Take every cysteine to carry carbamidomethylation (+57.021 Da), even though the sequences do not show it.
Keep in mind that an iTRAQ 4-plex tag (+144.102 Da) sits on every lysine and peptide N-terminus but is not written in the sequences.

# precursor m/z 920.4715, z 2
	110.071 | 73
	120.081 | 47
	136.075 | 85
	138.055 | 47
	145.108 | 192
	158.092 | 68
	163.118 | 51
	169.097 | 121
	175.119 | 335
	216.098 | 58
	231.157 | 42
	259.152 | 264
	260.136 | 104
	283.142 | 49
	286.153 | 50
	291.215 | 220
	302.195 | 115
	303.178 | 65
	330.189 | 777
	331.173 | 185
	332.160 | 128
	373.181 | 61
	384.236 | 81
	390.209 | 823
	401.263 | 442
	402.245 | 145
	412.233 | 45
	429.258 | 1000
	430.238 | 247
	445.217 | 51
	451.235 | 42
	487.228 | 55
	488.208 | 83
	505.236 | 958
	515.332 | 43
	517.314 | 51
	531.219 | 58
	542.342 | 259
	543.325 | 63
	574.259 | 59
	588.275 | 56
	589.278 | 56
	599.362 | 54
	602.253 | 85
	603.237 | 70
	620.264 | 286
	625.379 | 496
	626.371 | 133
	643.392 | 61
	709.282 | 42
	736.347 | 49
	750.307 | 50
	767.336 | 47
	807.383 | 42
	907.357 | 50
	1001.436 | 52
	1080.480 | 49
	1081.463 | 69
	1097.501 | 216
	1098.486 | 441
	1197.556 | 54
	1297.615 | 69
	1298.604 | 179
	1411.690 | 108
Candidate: NAVITVPAYFN(+0.98)DSQR
Estimated confidence: confident
Bonds covered: 13 of 14
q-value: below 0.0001
Neutral mass: 1838.928 Da
Stretches of unproven order: A8-Y9
Marked peaks:
b3 429.258
y4 505.236
y3 390.209
b2 330.189
b5-H2O 625.379
a3 401.263
y9 1098.486
y1 175.119
y5 620.264
b1 259.152
b4 542.342
intact tag 145.108
y11 1298.604
b5-NH3 626.371
int PAY 332.160
int PA 169.097
a2 302.195
y12 1411.690
imm(Y) 136.075
y5-H2O 602.253
y4-NH3 488.208
y5-NH3 603.237
y9-NH3 1081.463
y1-NH3 158.092
y2 303.178
b5 643.392
y3-NH3 373.181
int SQ 216.098
y4-H2O 487.228
y10 1197.556
y8 1001.436
y2-NH3 286.153
y6-NH3 750.307
y9-H2O 1080.480
y6 767.336
imm(F) 120.081
b3-NH3 412.233
a1 231.157
int PAYFN(+0.98)D 709.282

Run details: The analysed material came from Mus musculus. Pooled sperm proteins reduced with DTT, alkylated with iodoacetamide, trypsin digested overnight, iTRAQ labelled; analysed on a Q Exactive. Sample conditions: material: sperm; itraq mix: Cmtm4 knockout and wild type. Digestion protease: trypsin. MS/MS acquired on Q Exactive.